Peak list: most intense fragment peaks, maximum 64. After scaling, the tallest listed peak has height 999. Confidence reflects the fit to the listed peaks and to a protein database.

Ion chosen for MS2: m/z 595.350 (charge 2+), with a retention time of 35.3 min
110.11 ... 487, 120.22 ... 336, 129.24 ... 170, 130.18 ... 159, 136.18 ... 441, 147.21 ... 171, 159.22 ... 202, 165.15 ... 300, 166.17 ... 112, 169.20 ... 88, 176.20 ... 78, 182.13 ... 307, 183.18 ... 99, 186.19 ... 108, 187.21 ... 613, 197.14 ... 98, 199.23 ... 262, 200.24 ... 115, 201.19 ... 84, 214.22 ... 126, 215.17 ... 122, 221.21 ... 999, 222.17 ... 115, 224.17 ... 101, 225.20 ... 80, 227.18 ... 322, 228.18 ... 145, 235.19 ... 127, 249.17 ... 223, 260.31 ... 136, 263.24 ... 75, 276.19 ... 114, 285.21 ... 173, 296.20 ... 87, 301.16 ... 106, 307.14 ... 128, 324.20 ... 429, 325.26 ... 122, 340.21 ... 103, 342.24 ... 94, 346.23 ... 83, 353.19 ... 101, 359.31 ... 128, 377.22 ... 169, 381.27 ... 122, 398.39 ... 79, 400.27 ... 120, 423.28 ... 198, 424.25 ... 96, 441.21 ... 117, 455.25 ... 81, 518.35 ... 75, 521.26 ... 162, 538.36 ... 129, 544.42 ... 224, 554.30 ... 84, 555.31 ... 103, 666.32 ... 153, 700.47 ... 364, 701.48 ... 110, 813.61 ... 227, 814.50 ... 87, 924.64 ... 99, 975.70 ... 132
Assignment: TFQLGVGQVIK
Confidence: 0.99
Mods: none | Molecular formula: C55H92N14O15 | Monoisotopic mass: 1188.6867 Da | Intensity explained: 29% | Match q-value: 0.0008
Assignments: 120.22: F immonium, 129.24: y1-H2O, 147.21: y1, 221.21: a2, 249.17: b2, 260.31: y2, 359.31: y3, 377.22: b3, 544.42: y5, 700.47: y7, 701.48: y7 M+1, 813.61: y8, 924.64: y9-NH3

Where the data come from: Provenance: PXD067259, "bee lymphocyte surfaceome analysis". Sample species: Apis mellifera. Protein cleavage by trypsin. Setup: Orbitrap Exploris 240, HCD. MS2 resolution: low (0.5 m/z tolerance).